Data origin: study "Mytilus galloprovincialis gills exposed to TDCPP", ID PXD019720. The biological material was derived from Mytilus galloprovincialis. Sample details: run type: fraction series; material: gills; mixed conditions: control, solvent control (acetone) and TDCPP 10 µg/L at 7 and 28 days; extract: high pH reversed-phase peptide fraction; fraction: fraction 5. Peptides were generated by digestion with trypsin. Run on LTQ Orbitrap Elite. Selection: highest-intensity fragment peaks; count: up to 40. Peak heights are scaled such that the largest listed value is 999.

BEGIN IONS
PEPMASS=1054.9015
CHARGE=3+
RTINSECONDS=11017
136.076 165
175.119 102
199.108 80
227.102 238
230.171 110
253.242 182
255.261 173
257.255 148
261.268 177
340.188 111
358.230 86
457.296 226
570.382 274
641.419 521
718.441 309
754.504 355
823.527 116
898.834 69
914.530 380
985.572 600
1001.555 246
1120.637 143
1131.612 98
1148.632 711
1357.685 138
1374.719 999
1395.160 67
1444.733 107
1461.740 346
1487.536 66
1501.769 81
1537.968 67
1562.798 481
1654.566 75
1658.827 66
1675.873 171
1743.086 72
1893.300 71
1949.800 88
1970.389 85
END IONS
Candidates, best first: {"[TMT6plex]-QVIALC[Carbamidomethyl]AYPELLTSPEFPADAK[TMT6plex]DR": 0.99}
Modifications: a TMT 6/10/11-plex tag on the N-terminus, carbamidomethylation on C6 and a TMT 6/10/11-plex tag on K22; Precursor error: -0.3 ppm; Explained intensity: 81%; Source protein: alanine transaminase (MGAL_10B047857, A0A8B6EIW3); Residues: 82-105; Observed mass: 3161.683 Da
Marked peaks: 136.076 -> Y immonium | 175.119 -> y1+ | 199.108 -> internal PE-CO | 227.102 -> internal PE | 230.171 -> cleaved tag | 340.188 -> internal PEL | 358.230 -> b1+ | 457.296 -> b2+ | 570.382 -> b3+ | 641.419 -> b4+ | 718.441 -> y4+ | 754.504 -> b5+ | 914.530 -> b6+ | 985.572 -> b7+ | 1001.555 -> y7+ | 1120.637 -> a8+ | 1131.612 -> b8-NH3+ | 1148.632 -> b8+ | 1357.685 -> b10-NH3+ | 1374.719 -> b10+ | 1444.733 -> y11-NH3+ | 1461.740 -> y11+ | 1562.798 -> y12+ | 1675.873 -> y13+